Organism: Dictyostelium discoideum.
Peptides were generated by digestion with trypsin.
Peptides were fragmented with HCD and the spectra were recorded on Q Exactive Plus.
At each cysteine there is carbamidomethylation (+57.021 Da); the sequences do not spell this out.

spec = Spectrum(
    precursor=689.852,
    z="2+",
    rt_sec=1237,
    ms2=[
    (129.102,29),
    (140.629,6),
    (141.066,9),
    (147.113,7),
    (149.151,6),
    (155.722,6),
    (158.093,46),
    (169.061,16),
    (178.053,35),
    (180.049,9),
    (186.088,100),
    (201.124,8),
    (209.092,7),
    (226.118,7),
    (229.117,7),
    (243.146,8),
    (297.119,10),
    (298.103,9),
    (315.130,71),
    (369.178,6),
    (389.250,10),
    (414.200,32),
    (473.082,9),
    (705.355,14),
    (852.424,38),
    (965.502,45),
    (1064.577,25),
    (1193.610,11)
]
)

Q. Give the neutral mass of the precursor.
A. That works out to 1377.689 Da: (m/z − 1.00728) × 2.

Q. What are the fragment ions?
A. {"y1 +K": 147.113, "y3 +NK": 389.250, "y6 +NSD": 705.355, "y7 +F": 852.424, "y8 +I": 965.502, "y9 +V": 1064.577, "y10 +E": 1193.610, "b2 +NA": 186.088, "b3 +E": 315.130, "b4 +V": 414.200, "y1-H2O": 129.102, "b2-NH3": 169.061, "b3-H2O": 297.119, "b3-NH3": 298.103, "a2": 158.093, "internal-EV-CO": 201.124, "internal-EV": 229.117, "internal-NK": 243.146}

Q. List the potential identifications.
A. NAEVIFNSDNKK
How sure: 99%

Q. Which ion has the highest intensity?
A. The annotation at m/z 186.088 is b2, which stands for the first 2 residues (NA), charge 1+.

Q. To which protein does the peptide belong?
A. Uncharacterized protein (DDB_G0275059, Q86I17), residues 249 to 260.

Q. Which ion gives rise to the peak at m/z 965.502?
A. That's y8 at m/z 965.502, in other words the last 8 residues (IFNSDNKK), charge 1+.

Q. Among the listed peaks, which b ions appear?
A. b2, b3 and b4.